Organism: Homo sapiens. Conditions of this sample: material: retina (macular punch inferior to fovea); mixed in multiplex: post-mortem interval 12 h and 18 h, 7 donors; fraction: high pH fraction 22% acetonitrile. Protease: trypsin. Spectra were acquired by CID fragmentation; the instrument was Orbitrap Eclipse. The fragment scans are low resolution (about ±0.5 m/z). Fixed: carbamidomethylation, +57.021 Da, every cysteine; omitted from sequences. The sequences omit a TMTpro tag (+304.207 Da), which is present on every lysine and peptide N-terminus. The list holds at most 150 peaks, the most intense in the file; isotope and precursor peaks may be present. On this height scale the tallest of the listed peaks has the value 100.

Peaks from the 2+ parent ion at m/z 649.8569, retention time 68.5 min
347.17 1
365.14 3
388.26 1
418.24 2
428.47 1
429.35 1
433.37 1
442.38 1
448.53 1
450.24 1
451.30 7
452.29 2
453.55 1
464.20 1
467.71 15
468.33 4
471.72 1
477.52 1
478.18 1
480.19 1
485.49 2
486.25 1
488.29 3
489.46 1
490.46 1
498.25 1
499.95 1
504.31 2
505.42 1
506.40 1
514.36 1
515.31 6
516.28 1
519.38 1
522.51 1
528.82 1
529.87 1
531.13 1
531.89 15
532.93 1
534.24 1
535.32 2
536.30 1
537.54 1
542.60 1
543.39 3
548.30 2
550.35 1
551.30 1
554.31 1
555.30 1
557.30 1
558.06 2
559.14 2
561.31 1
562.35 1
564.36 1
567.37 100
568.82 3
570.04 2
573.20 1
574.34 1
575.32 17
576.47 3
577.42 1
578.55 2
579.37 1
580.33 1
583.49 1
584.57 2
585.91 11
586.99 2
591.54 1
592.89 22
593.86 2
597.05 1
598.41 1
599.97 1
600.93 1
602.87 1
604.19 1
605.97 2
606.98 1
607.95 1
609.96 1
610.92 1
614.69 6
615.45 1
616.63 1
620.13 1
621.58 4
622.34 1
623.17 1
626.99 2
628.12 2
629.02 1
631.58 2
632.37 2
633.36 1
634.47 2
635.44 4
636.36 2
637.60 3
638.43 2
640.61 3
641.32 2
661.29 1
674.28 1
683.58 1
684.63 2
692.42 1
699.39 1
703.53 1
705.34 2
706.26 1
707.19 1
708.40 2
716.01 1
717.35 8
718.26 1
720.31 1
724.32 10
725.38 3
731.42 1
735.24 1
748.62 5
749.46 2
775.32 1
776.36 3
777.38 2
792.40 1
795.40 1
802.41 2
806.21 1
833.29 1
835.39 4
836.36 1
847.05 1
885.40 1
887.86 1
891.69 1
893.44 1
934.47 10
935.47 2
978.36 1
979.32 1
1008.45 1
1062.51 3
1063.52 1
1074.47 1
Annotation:
ion	m/z
y3 +QAF	365.14
y6 +PYV	724.32
b4	575.32
b6 +PY	835.39
b7 +V	934.47
b8 +Q	1062.51
b4 M+1	576.47
y6 M+1	725.38
b6 M+1	836.36
b7 M+1	935.47
b8 M+1	1063.52
Best hit: AGAAPYVQAF
Assignment confidence: good
Modified residues: only the fixed ones
Calculated monoisotopic mass: 1297.6991 Da
Backbone bonds with an ion: 4 of 9
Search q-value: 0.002
Source protein: Adenylyl cyclase-associated protein 1 (CAP1, Q01518)
Location: 38-47
Species: Homo sapiens